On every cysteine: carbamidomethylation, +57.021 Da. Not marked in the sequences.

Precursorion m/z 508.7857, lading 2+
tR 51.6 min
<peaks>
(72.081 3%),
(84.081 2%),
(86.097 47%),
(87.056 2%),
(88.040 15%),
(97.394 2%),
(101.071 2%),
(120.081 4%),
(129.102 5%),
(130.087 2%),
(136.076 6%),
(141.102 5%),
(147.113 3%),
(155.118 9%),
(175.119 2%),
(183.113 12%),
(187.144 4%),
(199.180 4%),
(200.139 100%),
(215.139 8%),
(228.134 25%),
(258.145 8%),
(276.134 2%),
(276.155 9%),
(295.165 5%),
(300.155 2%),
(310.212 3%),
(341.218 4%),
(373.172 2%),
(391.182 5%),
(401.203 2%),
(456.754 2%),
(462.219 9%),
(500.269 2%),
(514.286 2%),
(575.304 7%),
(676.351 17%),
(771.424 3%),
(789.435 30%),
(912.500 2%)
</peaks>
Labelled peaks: 147.113 [y1 +K]; 276.155 [y2 +E]; 391.182 [y3 +D]; 462.219 [y4 +A]; 575.304 [y5 +L]; 676.351 [y6 +T]; 789.435 [y7 +L]; 228.134 [b2 +NI]; 341.218 [b3 +L]; 129.102 [y1-18]; 130.087 [y1-17]; 258.145 [y2-18]; 373.172 [y3-18]; 771.424 [y7-18]; 87.056 [a1]; 200.139 [a2]; 500.269 [precursor-17^2+]; 187.144 [internal LT-28]; 215.139 [internal LT]; 300.155 [internal LAD]; 401.203 [internal TLAD]; 84.081 [imm(K-17)]; 86.097 [imm(L/I)]; 88.040 [imm(D)]
Proposed peptide: NILTLADEK
Confidence in the match: near certain, 99%
Could also be: nothing close
PTMs: none
Bond coverage: 7 of 8
Source protein: Macro domain-containing protein (PLOB_00001435, A0ABN8Q2Z4)
Residues the ladder does not order: N1-I2

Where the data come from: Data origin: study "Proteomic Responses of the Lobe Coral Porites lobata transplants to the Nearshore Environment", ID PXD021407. Species sampled: Porites lobata. Recorded for this sample: material: coral fragment; extract: host S9 post-mitochondrial protein fraction, tryptic digest. Cleaved with trypsin. The peptide ions were fragmented by HCD; the mass spectrometer was Q Exactive.